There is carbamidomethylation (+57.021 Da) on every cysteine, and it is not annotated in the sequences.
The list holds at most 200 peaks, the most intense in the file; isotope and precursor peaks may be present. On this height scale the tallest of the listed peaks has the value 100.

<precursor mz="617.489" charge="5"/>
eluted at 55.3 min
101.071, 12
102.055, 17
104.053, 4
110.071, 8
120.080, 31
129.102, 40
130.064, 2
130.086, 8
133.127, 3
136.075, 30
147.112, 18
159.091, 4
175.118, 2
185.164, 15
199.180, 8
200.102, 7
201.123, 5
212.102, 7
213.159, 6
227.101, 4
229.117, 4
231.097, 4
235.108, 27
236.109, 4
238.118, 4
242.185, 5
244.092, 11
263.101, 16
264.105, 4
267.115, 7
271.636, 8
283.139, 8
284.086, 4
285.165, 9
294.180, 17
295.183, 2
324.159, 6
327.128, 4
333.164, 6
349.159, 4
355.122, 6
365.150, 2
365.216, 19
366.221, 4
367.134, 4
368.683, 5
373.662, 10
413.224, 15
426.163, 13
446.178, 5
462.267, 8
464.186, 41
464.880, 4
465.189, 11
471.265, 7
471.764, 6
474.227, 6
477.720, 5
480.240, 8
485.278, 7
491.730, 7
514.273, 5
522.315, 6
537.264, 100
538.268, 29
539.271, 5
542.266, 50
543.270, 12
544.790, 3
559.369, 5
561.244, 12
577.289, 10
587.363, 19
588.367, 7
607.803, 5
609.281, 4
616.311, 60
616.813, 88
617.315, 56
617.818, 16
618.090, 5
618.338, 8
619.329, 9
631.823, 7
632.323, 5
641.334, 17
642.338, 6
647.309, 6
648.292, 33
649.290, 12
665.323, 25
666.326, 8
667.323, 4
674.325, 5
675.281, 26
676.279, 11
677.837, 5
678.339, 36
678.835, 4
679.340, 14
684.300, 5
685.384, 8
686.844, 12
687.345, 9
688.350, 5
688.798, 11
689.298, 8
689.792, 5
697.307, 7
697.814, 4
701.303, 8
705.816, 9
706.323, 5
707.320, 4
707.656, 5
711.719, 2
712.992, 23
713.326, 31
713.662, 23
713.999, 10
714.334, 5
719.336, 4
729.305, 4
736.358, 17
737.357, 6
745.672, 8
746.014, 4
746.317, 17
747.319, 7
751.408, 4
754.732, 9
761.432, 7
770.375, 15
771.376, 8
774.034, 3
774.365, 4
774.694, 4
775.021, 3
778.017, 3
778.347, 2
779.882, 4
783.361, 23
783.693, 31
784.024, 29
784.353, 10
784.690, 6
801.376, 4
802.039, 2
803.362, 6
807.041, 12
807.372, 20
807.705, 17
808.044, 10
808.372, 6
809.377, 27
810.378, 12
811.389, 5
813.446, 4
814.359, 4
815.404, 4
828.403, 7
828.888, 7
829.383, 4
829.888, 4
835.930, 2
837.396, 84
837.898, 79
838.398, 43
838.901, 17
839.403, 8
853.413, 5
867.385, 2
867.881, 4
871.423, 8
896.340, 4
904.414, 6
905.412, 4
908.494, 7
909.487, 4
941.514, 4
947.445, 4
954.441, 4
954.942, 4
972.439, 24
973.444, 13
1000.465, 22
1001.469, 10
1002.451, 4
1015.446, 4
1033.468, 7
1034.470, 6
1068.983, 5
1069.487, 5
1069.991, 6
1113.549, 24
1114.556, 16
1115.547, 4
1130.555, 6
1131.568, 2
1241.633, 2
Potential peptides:
- RQQEVETELKMWDPHNDPNAQGDAFK, high, 99%
Mods: none
Theoretical neutral mass: 3082.4203 Da
Matched intensity: 60%
Cleavages seen: 20 of 25
Species: Homo sapiens
Stretches of unproven order: R1-Q2, P14-D17, P18-N19
Assignments:
537.264 → y5
837.396 → b13 2+
837.898 → b13 2+ isotope
542.266 → b4
838.398 → b13 2+ 2nd isotope
464.186 → internal-DPHN
129.102 → y1-H2O
648.292 → y6-NH3
713.326 → b17 3+ isotope
783.693 → b19 3+ isotope
120.080 → Imm-F
784.024 → b19 3+ 2nd isotope
538.268 → y5 isotope
675.281 → internal-PHNDPN
665.323 → y6
1113.549 → b9
713.662 → b17 3+ 2nd isotope
712.992 → b17 3+
783.361 → b19 3+
1000.465 → b8
807.372 → b20 3+ isotope
365.216 → y3
147.112 → y1
736.358 → y7
807.705 → b20 3+ 2nd isotope
641.334 → b5
838.901 → b13 2+ 3rd isotope
294.180 → y2
102.055 → Imm-E
1114.556 → b9 isotope
770.375 → b6
413.224 → b3
561.244 → internal-KMWD
543.270 → b4 isotope
101.071 → Imm-Q
649.290 → y6-NH3 isotope
807.041 → b20 3+
686.844 → b11 2+
244.092 → internal-GDA
676.279 → internal-PHNDPN isotope
465.189 → internal-DPHN isotope
784.353 → b19 3+ 3rd isotope
808.044 → b20 3+ 3rd isotope
1001.469 → b8 isotope
713.999 → b17 3+ 3rd isotope
705.816 → y13 2+
687.345 → b11 2+ isotope
285.165 → b2
666.326 → y6 isotope
110.071 → Imm-H
480.240 → y4
130.086 → y1-NH3
871.423 → b7
271.636 → b4 2+
283.139 → internal-PNA
771.376 → b6 isotope
1033.468 → y18-H2O 2+
200.102 → internal-AQ
212.102 → internal-PN
828.888 → b13-NH3 2+
697.307 → y13-NH3 2+
491.730 → b8-H2O 2+
474.227 → y9 2+
737.357 → y7 isotope
647.309 → y6-H2O
642.338 → b5 isotope
324.159 → y6-H2O 2+
333.164 → y6 2+
1069.991 → b17 2+ 2nd isotope
1068.983 → b17 2+
677.837 → b11-H2O 2+
539.271 → y5 2nd isotope
1069.487 → b17 2+ isotope
706.323 → y13 2+ isotope
514.273 → a4
242.185 → internal-LK
853.413 → b7-H2O
368.683 → y7 2+
201.123 → internal-EV-CO
229.117 → internal-EV
159.091 → Imm-W
719.336 → y7-NH3
231.097 → internal-ET
697.814 → y13-NH3 2+ isotope
779.882 → b12 2+
367.134 → internal-HND
667.323 → y6 2nd isotope
349.159 → internal-PHN
327.128 → internal-NDP
829.383 → b13-NH3 2+ isotope
366.221 → y3 isotope
104.053 → Imm-M
829.888 → b13-NH3 2+ 2nd isotope
947.445 → y9
295.183 → y2 isotope
1241.633 → b10

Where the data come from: The sample comes from Homo sapiens. Cleaved with trypsin. These are HCD spectra.